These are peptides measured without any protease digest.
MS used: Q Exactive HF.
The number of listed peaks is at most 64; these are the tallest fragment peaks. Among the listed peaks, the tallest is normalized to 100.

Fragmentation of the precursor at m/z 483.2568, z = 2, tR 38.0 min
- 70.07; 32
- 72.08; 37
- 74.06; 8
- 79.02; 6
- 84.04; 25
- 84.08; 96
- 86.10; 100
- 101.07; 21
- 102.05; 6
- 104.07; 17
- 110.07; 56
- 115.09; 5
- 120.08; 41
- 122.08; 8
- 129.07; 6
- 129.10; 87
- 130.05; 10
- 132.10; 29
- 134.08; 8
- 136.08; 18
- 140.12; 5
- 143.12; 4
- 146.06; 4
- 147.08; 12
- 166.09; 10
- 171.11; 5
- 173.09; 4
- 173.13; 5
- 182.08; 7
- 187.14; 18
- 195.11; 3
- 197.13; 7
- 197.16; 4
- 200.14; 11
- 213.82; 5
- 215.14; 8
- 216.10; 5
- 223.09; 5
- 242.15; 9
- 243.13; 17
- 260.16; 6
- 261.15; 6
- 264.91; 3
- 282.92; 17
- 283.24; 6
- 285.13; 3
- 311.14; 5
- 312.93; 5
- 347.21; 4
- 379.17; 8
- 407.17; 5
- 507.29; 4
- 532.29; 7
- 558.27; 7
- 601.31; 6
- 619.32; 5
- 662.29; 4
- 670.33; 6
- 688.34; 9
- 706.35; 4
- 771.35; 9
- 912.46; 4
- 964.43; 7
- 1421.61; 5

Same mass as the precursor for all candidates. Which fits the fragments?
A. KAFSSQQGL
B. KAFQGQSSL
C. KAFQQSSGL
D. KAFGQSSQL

Best fit: D

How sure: 99%
Peak identities: 86.10 (imm. L/I); 84.08 (imm. K-NH3); 120.08 (imm. F); 132.10 (y1); 84.04 (imm. Q-NH3); 101.07 (imm. Q); 243.13 (y2-NH3); 200.14 (b2); 242.15 (y2-H2O); 688.34 (b7-H2O); 532.29 (b5); 601.31 (b6-H2O); 260.16 (y2); 619.32 (b6); 347.21 (b3); 706.35 (b7)